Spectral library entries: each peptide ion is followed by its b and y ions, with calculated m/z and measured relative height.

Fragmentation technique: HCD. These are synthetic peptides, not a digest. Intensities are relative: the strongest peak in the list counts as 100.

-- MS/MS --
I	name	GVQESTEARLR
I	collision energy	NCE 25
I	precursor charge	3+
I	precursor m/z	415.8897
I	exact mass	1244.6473
M/Z Intensity label
157.097 12 b2
175.119 13 y1
258.174 5 y4++
285.156 2 b3
288.203 1 y2
322.696 2 y5++
373.219 4 y6++
416.735 31 y7++
481.257 41 y8++
536.275 10 b10++
545.286 100 y9++

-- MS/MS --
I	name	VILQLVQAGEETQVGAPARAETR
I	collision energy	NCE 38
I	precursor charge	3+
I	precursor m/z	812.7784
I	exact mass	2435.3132
M/Z Intensity label
175.119 65 y1
213.160 69 b2
276.167 66 y2
326.244 25 b3
454.302 23 b4
464.752 11 y9++
628.839 24 y12++
693.360 26 y13++
786.392 45 y15++
821.911 60 y16++
885.940 56 y17++
928.496 12 y9
935.474 100 y18++
992.016 56 y19++
1027.564 20 y10
1056.046 19 y20++
1112.588 29 y21++

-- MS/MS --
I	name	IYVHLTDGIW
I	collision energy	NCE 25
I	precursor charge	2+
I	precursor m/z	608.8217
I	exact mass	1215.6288
M/Z Intensity label
205.097 76 y1
277.155 2 b2
318.181 5 y2
450.235 3 b8++
513.282 4 b4
626.366 8 b5
727.414 4 b6
842.441 7 b7
899.462 42 b8
940.489 5 y8
1012.546 100 b9
1103.552 2 y9

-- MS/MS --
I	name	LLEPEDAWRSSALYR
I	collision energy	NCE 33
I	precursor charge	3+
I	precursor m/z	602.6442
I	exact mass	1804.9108
M/Z Intensity label
175.119 6 y1
227.175 20 b2
338.182 1 y2
356.218 2 b3
426.738 1 y7++
451.266 1 y3
519.778 4 y8++
522.303 1 y4
555.296 20 y9++
609.336 1 y5
612.810 12 y10++
677.331 8 y11++
678.333 2 b12++
696.367 4 y6
725.857 100 y12++
790.379 44 y13++
846.921 15 y14++

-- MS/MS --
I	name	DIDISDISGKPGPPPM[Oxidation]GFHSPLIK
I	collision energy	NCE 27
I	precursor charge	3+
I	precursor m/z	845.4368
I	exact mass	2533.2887
M/Z Intensity label
147.113 40 y1
229.118 57 b2
260.197 20 y2
344.145 100 b3
457.229 25 b4
697.368 23 y13++
745.895 35 y14++
772.372 20 b7
838.453 29 y16++
881.969 44 y17++
938.511 23 y18++
996.025 28 y19++
1039.541 73 y20++
1096.083 26 y21++
1153.596 26 y22++

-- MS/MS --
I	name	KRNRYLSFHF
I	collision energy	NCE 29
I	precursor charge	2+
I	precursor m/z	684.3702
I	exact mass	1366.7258
M/Z Intensity label
166.086 8 y1
285.203 3 b2
303.145 21 y2
399.246 2 b3
416.251 2 b6++
450.214 3 y3
459.767 2 b7++
533.301 7 b8++
537.246 5 y4
555.347 3 b4
601.831 100 b9++
620.323 11 y9++
650.330 3 y5
813.393 5 y6
969.494 2 y7
1065.595 3 b8
1083.537 5 y8

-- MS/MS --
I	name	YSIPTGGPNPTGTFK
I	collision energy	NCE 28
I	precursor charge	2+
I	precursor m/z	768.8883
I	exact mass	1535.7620
M/Z Intensity label
147.113 2 y1
251.103 10 b2
294.181 2 y2
364.187 1 b3
395.229 1 y3
431.227 1 y8++
452.250 2 y4
459.738 1 y9++
488.248 1 y10++
538.772 2 y11++
553.298 1 y5
587.299 100 y12++
619.309 1 b6
643.841 11 y13++
650.351 8 y6
676.330 1 b7
764.394 1 y7
861.446 6 y8
887.426 1 b9
918.468 5 y9
975.489 14 y10
1076.537 9 y11
1173.590 44 y12
1286.674 1 y13
1373.706 1 y14

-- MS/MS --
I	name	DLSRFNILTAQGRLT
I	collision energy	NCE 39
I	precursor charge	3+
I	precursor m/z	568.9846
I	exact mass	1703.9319
M/Z Intensity label
120.066 3 y1
229.118 9 b2
233.150 3 y2
287.669 2 y5++
367.185 6 b6++
389.251 2 y3
423.727 3 b7++
446.272 36 y4
472.251 9 b4
530.793 1 b9++
543.817 1 y10++
574.331 45 y5
619.320 9 b5
645.368 46 y6
733.363 100 b6
736.902 1 b13++
738.918 7 y13++
746.416 93 y7
846.447 55 b7
859.500 13 y8
959.531 8 b8
1060.579 2 b9

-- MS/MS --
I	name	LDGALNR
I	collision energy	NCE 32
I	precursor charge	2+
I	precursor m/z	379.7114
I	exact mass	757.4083
M/Z Intensity label
175.119 11 y1
229.118 4 b2
237.145 1 y4++
286.140 1 b3
289.162 6 y2
323.169 1 y6++
357.177 2 b4
402.246 13 y3
473.283 8 y4
530.305 48 y5
645.331 100 y6

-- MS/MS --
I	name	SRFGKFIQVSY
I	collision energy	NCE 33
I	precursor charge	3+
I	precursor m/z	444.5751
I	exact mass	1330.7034
M/Z Intensity label
182.081 100 y1
244.140 7 b2
269.113 37 y2
362.200 6 b6++
418.742 19 b7++
482.772 11 b8++
532.306 4 b9++
576.325 17 b5
723.394 14 b6
836.478 8 b7
964.536 4 b8

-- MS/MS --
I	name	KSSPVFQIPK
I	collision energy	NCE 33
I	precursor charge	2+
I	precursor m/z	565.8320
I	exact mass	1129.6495
M/Z Intensity label
147.113 17 y1
216.134 6 b2
244.166 100 y2
303.166 8 b3
323.682 2 b6++
357.250 8 y3
414.753 6 y7++
444.253 2 b8++
458.269 2 y8++
485.308 3 y4
499.287 8 b5
632.377 8 y5
731.445 3 y6
774.414 23 b7
828.498 27 y7
887.499 38 b8
915.530 17 y8
984.551 3 b9
1002.562 28 y9

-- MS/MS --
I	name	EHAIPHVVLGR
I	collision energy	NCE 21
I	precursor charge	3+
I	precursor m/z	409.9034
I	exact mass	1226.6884
M/Z Intensity label
175.119 2 y1
232.140 5 y2
267.109 24 b2
272.184 4 y5++
338.146 5 b3
340.714 12 y6++
343.174 44 b6++
345.224 22 y3
389.240 100 y7++
392.709 16 b7++
442.243 5 b8++
444.293 76 y4
445.782 15 y8++
451.230 5 b4
481.301 41 y9++
498.785 1 b9++
543.361 51 y5
548.283 5 b5
549.830 1 y10++
680.420 5 y6
685.342 8 b6
777.473 8 y7

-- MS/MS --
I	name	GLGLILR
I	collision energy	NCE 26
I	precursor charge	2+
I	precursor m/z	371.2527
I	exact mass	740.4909
M/Z Intensity label
171.113 16 b2
175.119 7 y1
228.134 8 b3
257.689 1 y4++
286.200 1 y5++
288.203 6 y2
341.218 1 b4
342.742 1 y6++
401.287 20 y3
454.302 1 b5
514.371 6 y4
571.393 100 y5